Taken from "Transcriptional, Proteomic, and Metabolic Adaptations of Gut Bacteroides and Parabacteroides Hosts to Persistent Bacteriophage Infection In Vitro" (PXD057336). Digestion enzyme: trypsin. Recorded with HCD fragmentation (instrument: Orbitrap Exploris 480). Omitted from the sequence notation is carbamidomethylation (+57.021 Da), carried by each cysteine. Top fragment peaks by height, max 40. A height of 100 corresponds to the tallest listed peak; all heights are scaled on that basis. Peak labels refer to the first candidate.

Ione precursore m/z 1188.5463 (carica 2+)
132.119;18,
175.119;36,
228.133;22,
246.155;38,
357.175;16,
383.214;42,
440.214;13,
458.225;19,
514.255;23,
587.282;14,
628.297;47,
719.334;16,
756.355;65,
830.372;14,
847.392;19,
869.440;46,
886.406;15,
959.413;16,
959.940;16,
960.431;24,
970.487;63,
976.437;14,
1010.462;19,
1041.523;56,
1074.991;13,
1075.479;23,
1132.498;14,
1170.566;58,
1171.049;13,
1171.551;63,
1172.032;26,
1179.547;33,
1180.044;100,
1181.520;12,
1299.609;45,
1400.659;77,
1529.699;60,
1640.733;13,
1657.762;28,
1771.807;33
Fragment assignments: {"y12": 1400.659, "y6": 756.355, "y8": 970.487, "y13": 1529.699, "y10": 1170.566, "y9": 1041.523, "y5": 628.297, "y7": 869.440, "y11": 1299.609, "y3": 383.214, "y2": 246.155, "y1": 175.119, "y15": 1771.807, "prec-H2O^2+": 1179.547, "y14": 1657.762, "y4": 514.255, "b2": 228.133, "b7": 847.392, "b4": 458.225, "y17^2+": 1010.462, "y16^2+": 959.940, "b3": 357.175, "b6": 719.334, "b8-NH3": 959.413, "y15^2+": 886.406, "b7-NH3": 830.372, "b5-H2O": 587.282, "b8": 976.437, "y18^2+": 1074.991, "b4-H2O": 440.214, "y14-NH3": 1640.733}
ID: LNETFNQETEEATLQNMHAR
Probability correct: 99%
Formula: C98H154N30O37S
Calculated mass: 2375.0812 Da
Measured neutral mass: 2375.078 Da